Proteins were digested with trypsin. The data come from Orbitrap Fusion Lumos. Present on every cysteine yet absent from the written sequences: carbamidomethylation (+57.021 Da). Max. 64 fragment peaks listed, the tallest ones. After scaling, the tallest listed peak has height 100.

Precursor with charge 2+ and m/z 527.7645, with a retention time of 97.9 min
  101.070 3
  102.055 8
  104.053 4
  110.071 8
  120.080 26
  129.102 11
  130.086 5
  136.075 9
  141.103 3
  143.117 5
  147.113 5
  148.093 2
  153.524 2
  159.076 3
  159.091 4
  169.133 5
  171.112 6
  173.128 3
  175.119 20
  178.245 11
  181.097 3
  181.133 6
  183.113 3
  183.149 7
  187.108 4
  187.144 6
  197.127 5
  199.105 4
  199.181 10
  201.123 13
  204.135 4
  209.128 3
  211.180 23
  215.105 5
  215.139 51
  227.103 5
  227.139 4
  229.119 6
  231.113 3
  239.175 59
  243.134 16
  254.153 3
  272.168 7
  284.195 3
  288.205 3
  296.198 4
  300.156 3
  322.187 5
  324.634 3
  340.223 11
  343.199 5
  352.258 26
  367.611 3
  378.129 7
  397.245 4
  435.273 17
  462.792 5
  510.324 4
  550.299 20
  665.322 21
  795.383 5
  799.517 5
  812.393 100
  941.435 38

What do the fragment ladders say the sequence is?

From precursor m/z 527.7645 and charge 2+, the neutral mass comes to 1053.514 Da.

y series, read from the C-terminus, starting from water plus a proton (19.018):
y1 175.119: +156.101 = R
y2 322.187: +147.068 = F
y3 435.273: +113.086 = L/I
y4 550.299: +115.026 = D
y5 665.322: +115.023 = D
y6 812.393: +147.071 = F
y7 941.435: +129.042 = E
What is left from the last y ion to MH+: 113.09 = L/I

Answer: the peptide is LEFDDLFR, with calculated mass 1053.513 Da. The masses do not tell L from I, so that choice is not read from the ladders.

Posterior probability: 99%
Identified fragments:
812.393,y6
215.139,a2
941.435,y7
120.080,Imm-F
665.322,y5
550.299,y4
175.119,y1
435.273,y3
243.134,b2
201.123,int DL-CO
102.055,Imm-E
378.129,int FDD
229.119,int DL
322.187,y2